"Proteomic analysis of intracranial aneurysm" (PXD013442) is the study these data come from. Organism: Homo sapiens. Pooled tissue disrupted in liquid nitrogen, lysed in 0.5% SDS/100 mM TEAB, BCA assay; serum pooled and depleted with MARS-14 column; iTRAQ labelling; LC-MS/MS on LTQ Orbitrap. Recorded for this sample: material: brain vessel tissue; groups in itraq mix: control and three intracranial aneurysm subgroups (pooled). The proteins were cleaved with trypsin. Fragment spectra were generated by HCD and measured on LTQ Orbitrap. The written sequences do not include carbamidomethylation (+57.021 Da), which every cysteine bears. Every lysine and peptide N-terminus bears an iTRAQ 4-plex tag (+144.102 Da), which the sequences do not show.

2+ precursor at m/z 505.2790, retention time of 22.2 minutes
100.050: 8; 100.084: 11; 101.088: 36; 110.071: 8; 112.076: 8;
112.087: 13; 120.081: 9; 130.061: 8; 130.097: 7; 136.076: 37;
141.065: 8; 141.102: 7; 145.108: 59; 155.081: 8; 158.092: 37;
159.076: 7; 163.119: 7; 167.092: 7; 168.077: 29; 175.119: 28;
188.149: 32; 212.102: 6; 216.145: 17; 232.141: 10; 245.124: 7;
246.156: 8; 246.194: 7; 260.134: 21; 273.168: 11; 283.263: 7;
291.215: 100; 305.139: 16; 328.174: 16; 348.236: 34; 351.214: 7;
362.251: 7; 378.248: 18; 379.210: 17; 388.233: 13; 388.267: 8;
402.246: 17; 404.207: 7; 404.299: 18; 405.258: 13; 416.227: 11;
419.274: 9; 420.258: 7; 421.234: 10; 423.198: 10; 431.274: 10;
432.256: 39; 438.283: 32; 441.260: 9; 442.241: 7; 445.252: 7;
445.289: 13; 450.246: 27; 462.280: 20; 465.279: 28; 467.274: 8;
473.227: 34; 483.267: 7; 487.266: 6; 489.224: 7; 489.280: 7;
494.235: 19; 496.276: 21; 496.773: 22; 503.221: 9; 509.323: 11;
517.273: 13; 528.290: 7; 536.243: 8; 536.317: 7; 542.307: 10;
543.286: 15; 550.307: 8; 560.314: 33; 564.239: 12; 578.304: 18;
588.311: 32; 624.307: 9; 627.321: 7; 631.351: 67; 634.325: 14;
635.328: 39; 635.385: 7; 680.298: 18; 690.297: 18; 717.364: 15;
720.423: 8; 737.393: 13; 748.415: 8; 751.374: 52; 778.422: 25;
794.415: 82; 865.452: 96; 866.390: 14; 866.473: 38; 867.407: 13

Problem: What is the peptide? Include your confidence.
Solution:
- AYAQGISR - 99%

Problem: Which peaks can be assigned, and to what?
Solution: 112.087 = Imm-R-NH3 | 136.076 = Imm-Y | 145.108 = tag ion | 158.092 = y1-NH3 | 175.119 = y1 | 188.149 = a1 | 216.145 = b1 | 245.124 = y2-NH3 | 351.214 = a2 | 379.210 = b2 | 432.256 = y4 | 450.246 = b3 | 496.276 = parent-H2O++ | 496.773 = parent-H2O++ M+1 | 542.307 = y5-H2O | 543.286 = y5-NH3 | 550.307 = a4 | 560.314 = y5 | 578.304 = b4 | 631.351 = y6 | 635.328 = b5 | 748.415 = b6 | 794.415 = y7

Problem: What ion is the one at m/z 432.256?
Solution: What appears at m/z 432.256 is y4, namely the last 4 residues (GISR), charge 1+.

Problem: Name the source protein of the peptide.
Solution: Citrate synthase, mitochondrial (CS, O75390), residues 184 to 191.

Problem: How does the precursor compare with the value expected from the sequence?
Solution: Theory gives m/z 505.2810; the error is then -3.9 ppm.